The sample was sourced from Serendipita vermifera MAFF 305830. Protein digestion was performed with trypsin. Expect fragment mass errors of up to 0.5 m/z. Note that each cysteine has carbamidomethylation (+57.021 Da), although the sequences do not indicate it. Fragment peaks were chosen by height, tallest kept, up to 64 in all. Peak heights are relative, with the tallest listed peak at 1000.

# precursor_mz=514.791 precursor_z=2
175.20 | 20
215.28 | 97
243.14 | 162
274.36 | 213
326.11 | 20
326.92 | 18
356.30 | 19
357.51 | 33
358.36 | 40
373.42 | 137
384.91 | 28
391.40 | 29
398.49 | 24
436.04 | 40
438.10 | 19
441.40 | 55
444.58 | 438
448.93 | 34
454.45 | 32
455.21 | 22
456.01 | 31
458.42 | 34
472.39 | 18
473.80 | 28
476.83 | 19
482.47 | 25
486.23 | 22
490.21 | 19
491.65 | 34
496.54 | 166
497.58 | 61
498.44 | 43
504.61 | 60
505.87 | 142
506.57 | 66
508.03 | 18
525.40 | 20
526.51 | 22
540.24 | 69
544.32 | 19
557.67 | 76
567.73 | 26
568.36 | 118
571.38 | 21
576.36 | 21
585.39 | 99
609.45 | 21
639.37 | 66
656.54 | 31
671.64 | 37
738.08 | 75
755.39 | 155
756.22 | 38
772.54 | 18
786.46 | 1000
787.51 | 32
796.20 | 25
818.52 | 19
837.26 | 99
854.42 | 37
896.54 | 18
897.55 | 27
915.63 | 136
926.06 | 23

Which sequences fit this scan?
IEDNLAVVR
Certainty: 99%

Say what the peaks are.
786.46,y7
444.58,y4
274.36,y2
243.14,b2
755.39,b7
505.87,parent-H2O^2+
373.42,y3
915.63,y8
568.36,b5-NH3
585.39,b5
215.28,a2
639.37,b6-NH3
358.36,b3
756.22,b7 M+1
671.64,y6
787.51,y7 M+1
454.45,b4-H2O
656.54,b6
897.55,y8-H2O
472.39,b4

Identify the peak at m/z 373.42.
The peak at m/z 373.42 is assigned to y3, which represents the last 3 residues (VVR), charge 1+.

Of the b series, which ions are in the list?
b2, b3, b4, b5, b6 and b7.

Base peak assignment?
m/z: 786.46 | Ion: y7 | Description: the last 7 residues (DNLAVVR), charge 1+

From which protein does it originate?
Aconitate hydratase, mitochondrial (M408DRAFT_68108, A0A0C3BB19), residues 29 to 37.